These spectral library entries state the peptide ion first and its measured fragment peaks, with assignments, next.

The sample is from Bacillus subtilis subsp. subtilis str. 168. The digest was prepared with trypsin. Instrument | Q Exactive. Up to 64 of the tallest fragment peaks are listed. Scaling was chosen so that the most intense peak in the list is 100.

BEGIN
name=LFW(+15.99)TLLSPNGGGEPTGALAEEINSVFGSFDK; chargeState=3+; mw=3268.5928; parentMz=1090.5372
m/z (Th) | norm. int. | assignment
:-: | :-: | :-:
120.0811 | 25 | Imm-F
129.1025 | 18 | y1-H2O
130.0864 | 12 | y1-NH3
147.1128 | 24 | y1
157.1336 | 10 | int. AL-CO
175.0864 | 16 | 
181.0974 | 13 | int. PT-H2O
185.1283 | 13 | int. AL
199.1083 | 8 | int. PT
201.0870 | 19 | int. AE
212.1036 | 8 | int. PN
215.1394 | 15 | int. TL
233.1646 | 17 | a2
238.1182 | 20 | int. PTG-H2O
242.1500 | 7 | int. GAL
256.1291 | 17 | int. PTG
259.0909 | 14 | int. EE
261.1596 | 12 | b2
262.1396 | 31 | y2
286.1193 | 8 | 
299.1716 | 11 | 
327.1660 | 34 | int. PTGA
328.2225 | 14 | int. TLL
330.1307 | 16 | int. AEE
350.1475 | 11 | int. FW(+15.99)
399.2019 | 12 | 
409.2077 | 28 | y3
412.2551 | 7 | 
440.2515 | 15 | int. PTGAL
463.2321 | 10 | b3
496.2426 | 29 | y4
511.2866 | 10 | int. PTGALA
512.2167 | 17 | 
512.2875 | 20 | 
546.2736 | 7 | b4-H2O
553.2595 | 68 | y5
581.2189 | 7 | 
599.2312 | 16 | 
640.3251 | 7 | 
649.3726 | 8 | a5
659.3510 | 12 | b5-H2O
677.3641 | 17 | b5
700.3306 | 91 | y6
728.3744 | 10 | 
772.4339 | 15 | b6-H2O
790.4442 | 17 | b6
799.3976 | 22 | y7
838.3638 | 9 | 
859.4637 | 13 | b7-H2O
877.4786 | 17 | b7
886.4285 | 39 | y8
925.3961 | 11 | 
983.4480 | 10 | y9-NH3
1000.4737 | 100 | y9
1038.4833 | 11 | 
1110.5258 | 19 | 
1111.5135 | 10 | 
1113.5583 | 60 | y10
1242.6047 | 29 | y11
1353.6270 | 16 | y12-H2O
1371.6440 | 72 | y12
1388.6750 | 16 | b13
1442.6744 | 62 | y13
1555.7596 | 11 | y14
END
Assignment confidence: 90%

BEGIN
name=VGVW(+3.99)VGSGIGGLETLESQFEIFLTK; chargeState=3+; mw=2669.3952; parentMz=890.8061
m/z (Th) | norm. int. | assignment
:-: | :-: | :-:
101.0713 | 9 | Imm-Q
102.0554 | 19 | Imm-E
110.0717 | 9 | 
120.0811 | 68 | Imm-F
129.1023 | 41 | a2
130.0867 | 15 | y1-NH3
136.0758 | 52 | 
138.0920 | 8 | 
143.1179 | 15 | int. GI-CO
146.0600 | 10 | 
147.1124 | 49 | y1
157.0974 | 17 | b2
171.1126 | 10 | int. GI
175.1187 | 10 | 
183.1126 | 8 | 
187.1442 | 35 | int. TL-CO
197.1289 | 10 | int. TL-H2O
199.0719 | 12 | int. ES-H2O
200.1395 | 24 | 
211.1446 | 20 | 
213.0867 | 19 | 
215.1390 | 42 | int. TL
216.0978 | 32 | int. SQ
217.0820 | 9 | int. ES
228.1343 | 17 | int. GIG
230.1496 | 9 | y2-H2O
243.1339 | 30 | int. LE
248.1605 | 75 | y2
256.1637 | 35 | b3
261.1605 | 11 | int. IF
277.1187 | 14 | int. FE
290.1505 | 18 | int. VW(+3.99)
327.1286 | 8 | 
344.1857 | 14 | 
347.1722 | 9 | int. GVW(+3.99)
357.1794 | 9 | int. GGLE
361.2445 | 45 | y3
390.2012 | 10 | int. FEI
446.2421 | 47 | b4
500.2870 | 11 | 
508.3141 | 81 | y4
517.3106 | 12 | a5
545.3073 | 26 | b5
621.3917 | 26 | y5
649.8418 | 8 | 
671.3455 | 12 | b7-H2O
748.3576 | 9 | 
750.4416 | 31 | y6
859.4617 | 19 | b9
871.4429 | 8 | 
897.5049 | 77 | y7
955.4857 | 11 | b11-H2O
973.5079 | 9 | b11
1008.5380 | 9 | y8-NH3
1025.5659 | 8 | y8
1068.5732 | 11 | b12-H2O
1086.5872 | 11 | b12
1112.6028 | 100 | y9
1223.6359 | 14 | y10-H2O
1241.6409 | 82 | y10
1298.6700 | 23 | b14-H2O
1299.6425 | 8 | 
1354.7106 | 10 | y11
1455.7611 | 10 | y12
END
Assignment confidence: 90%